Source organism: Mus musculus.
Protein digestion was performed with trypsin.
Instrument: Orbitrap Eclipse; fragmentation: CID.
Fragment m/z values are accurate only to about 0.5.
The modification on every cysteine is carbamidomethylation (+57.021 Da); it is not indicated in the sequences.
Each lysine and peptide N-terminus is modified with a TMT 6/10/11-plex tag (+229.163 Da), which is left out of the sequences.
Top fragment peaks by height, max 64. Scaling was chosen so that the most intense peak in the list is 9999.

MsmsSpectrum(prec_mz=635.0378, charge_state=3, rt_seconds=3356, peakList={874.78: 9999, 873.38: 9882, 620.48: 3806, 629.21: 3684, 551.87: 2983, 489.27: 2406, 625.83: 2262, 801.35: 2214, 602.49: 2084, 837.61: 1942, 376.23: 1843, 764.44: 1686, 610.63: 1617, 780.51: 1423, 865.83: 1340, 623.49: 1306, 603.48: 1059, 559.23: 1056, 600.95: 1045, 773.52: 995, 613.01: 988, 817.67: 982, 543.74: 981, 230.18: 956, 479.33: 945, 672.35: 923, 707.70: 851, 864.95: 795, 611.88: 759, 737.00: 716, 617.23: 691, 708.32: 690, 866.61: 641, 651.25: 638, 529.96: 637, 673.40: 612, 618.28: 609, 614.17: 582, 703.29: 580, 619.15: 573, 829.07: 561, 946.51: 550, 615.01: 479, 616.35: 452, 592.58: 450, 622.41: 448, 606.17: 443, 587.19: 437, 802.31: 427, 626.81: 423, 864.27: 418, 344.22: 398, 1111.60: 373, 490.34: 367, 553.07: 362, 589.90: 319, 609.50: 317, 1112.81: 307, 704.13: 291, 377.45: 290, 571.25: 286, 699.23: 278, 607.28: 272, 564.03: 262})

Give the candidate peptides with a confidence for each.
* NSQLERENTLLK - very high, 99%

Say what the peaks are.
376.23 [y1], 489.27 [y2], 602.49 [y3], 817.67 [y5], 946.51 [y6], 551.87 [y7^2], 616.35 [y8^2], 737.00 [y10^2], 780.51 [y11^2], 344.22 [b1], 559.23 [b3], 672.35 [b4], 801.35 [b5], 479.33 [b6^2], 543.74 [b7^2], 600.95 [b8^2], 651.25 [b9^2], 707.70 [b10^2], 764.44 [b11^2], 629.21 [precursor-H2O^3], 490.34 [y2 M+1], 603.48 [y3 M+1], 802.31 [b5 M+1]

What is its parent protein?
TSC22 domain family protein 3 (Tsc22d3, Q9Z2S7), residues 87 to 98.